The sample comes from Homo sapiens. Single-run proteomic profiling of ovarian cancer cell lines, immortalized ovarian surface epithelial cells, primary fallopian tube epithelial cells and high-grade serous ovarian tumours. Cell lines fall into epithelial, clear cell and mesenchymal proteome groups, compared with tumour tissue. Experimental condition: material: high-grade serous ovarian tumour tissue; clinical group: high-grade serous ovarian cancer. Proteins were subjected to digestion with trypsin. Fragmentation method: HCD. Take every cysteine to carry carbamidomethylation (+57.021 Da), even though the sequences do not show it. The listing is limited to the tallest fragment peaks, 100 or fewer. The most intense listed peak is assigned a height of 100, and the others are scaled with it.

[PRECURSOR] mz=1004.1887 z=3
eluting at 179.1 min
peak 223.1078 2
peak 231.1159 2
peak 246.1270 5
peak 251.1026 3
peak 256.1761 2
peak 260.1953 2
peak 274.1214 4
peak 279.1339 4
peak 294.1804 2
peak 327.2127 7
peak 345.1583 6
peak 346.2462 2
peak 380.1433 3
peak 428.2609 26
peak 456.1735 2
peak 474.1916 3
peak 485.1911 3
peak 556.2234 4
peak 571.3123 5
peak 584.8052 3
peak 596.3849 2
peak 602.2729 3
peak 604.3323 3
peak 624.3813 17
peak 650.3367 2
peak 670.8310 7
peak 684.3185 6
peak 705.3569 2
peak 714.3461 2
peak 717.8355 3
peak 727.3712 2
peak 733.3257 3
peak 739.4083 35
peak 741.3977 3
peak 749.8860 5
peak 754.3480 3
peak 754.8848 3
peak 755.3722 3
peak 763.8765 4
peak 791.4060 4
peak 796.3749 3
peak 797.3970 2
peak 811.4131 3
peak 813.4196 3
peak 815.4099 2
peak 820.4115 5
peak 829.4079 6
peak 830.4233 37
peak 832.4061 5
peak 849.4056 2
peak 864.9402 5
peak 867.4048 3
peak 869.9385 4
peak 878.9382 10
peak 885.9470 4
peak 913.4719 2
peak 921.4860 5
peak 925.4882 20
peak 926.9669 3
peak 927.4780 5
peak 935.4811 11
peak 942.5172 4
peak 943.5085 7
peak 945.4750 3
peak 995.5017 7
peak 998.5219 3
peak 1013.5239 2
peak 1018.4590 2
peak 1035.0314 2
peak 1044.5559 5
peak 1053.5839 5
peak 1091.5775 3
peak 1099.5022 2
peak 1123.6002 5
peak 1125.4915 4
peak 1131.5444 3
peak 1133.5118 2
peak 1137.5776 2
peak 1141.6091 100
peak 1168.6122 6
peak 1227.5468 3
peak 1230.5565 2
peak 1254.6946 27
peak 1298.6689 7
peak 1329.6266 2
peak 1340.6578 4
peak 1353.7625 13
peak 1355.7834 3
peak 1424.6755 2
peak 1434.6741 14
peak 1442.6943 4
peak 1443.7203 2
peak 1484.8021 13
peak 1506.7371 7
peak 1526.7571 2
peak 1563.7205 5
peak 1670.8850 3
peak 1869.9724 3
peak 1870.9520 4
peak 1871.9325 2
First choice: RVATPVDWKDGDSVMVLPTIPEEEAKK (confidence 99%)
Formula: C133H216N34O43S
Calculated mass: 3009.5481 Da
Cleavages seen: 19 of 26
From protein: Peroxiredoxin-6 (PRDX6, P30041)
Taxon: Homo sapiens
Neutral mass: 3009.544 Da
Order taken from the database: R1-V2, P5-V6, G11-D12, P21-E22, A25-K27
Assigned peaks: 1141.6091 = y10+ | 830.4233 = y7+ | 739.4083 = b7+ | 1254.6946 = y11+ | 428.2609 = b4+ | 925.4882 = b8+ | 624.3813 = b6+ | 1353.7625 = y12+ | 1484.8021 = y13+ | 935.4811 = b17++ | 878.9382 = b16++ | 670.8310 = b12++ | 943.5085 = y8+ | 327.2127 = b3+ | 684.3185 = int(PEEEAK) | 1168.6122 = b10+ | 829.4079 = b15++ | 1123.6002 = y10-H2O+ | 1044.5559 = y9+ | 1053.5839 = b9+ | 571.3123 = y10++ | 1340.6578 = b12+ | 556.2234 = int(PEEEA) | 869.9385 = b16-H2O++ | 763.8765 = b14++ | 926.9669 = b17-NH3++ | 1670.8850 = y15+ | 755.3722 = b14-NH3++ | 754.8848 = b14-H2O++ | 584.8052 = b10++ | 998.5219 = p-NH3+++ | 485.1911 = int(PEEE) | 604.3323 = y5+ | 913.4719 = y17-NH3++ | 714.3461 = b13++ | 1526.7571 = b14+ | 231.1159 = int(VM) | 256.1761 = b2+ | 346.2462 = y3+ | 1035.0314 = y19-NH3++ | 596.3849 = a6+